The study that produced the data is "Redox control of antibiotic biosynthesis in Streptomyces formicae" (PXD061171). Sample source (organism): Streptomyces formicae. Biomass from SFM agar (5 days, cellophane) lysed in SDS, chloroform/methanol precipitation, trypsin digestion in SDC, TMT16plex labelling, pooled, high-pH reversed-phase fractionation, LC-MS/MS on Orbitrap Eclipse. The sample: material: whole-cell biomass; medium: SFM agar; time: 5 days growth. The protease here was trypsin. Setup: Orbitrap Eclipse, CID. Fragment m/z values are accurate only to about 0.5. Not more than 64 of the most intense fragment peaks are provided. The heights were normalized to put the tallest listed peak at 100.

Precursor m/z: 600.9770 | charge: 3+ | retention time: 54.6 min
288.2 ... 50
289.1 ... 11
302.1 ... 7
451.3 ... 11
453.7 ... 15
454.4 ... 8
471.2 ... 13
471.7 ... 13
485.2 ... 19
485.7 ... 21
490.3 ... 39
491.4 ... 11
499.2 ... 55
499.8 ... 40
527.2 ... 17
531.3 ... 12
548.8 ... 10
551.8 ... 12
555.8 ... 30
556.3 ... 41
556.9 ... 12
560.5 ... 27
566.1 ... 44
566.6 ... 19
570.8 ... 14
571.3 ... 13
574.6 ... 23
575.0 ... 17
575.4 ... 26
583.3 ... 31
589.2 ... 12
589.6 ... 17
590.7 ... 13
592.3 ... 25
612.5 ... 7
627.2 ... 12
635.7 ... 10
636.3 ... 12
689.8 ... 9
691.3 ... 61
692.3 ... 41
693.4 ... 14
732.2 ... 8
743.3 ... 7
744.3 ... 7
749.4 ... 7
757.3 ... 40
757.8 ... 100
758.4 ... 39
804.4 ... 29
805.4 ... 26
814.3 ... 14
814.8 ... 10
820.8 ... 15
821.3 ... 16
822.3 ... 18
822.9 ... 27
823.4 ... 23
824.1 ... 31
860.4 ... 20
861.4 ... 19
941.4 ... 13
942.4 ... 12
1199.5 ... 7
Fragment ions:
288.2 y2 +IR
531.3 y5 +GGE
691.3 y6 +C[Carbamidomethyl]
804.4 y7 +I
941.4 y8 +H
471.7 y8^2
490.3 b2 +[TMTpro]-AN
302.1 b3^2 +L
860.4 b5 +PC[Carbamidomethyl]
499.2 b6^2 +H
556.3 b7^2 +I
636.3 b8^2 +C[Carbamidomethyl]
757.8 b11^2 +GGE
575.4 a3
491.4 b2 13C
Candidate sequences:
#1 [TMTpro]-ANLPC[Carbamidomethyl]HIC[Carbamidomethyl]GGEIR (prob. 99%)
Modified residues: a TMTpro tag on the N-terminus, carbamidomethylation on C5 and carbamidomethylation on C8; Molecular formula: C69[13C]7H126N22[15N]2O22S2; Monoisotopic mass: 1799.9095 Da; Cleavages seen: 7 of 12; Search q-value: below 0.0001; Taxon: Streptomyces formicae; Measured neutral mass: 1799.909 Da; Residues whose order the peaks leave open: A1-N2, P4-C5, G9-E11, I12-R13